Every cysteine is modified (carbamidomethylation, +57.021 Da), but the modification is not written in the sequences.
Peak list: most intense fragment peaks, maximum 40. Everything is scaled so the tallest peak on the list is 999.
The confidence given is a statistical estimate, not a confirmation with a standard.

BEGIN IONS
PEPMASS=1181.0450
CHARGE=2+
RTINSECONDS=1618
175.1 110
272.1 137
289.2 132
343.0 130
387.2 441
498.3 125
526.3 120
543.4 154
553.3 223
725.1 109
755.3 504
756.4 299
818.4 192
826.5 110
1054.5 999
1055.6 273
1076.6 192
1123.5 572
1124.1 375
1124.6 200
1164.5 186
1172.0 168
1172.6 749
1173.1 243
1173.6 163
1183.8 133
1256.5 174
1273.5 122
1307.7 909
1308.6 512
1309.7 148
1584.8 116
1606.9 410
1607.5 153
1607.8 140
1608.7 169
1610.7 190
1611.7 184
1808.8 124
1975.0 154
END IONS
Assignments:
175.1: y1
272.1: b2
289.2: y2
387.2: b3
526.3: b5-NH3
543.4: b5
553.3: y4
755.3: b7
756.4: b7 isotope
826.5: b8
1054.5: b10
1055.6: b10 isotope
1076.6: y9
1123.5: y20^2+
1172.0: parent-H2O^2+
1307.7: y11
1308.6: y11 isotope
1606.9: y14
1808.8: b17
1975.0: y18
Possible sequences: {"DRDGVPDAIDACPLSPETYNR": 0.99}
Chemical formula: C98H153N29O37S
Calculated mass: 2360.0703 Da
Error: +2.2 ppm
Explained intensity: 62%
Bonds covered: 11 of 20
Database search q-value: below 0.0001
Taxon: Nitrosopumilus maritimus
Measured neutral mass: 2360.075 Da
Residues whose order the peaks leave open: G4-V5, P6-D7, I9-D10, A11-C12, P13-E17, T18-Y19

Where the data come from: Organism of origin: Nitrosopumilus maritimus SCM1. Protease: trypsin. Mass spectrometer used: Orbitrap Fusion. Low-resolution MS/MS; allow 0.5 m/z on fragment masses.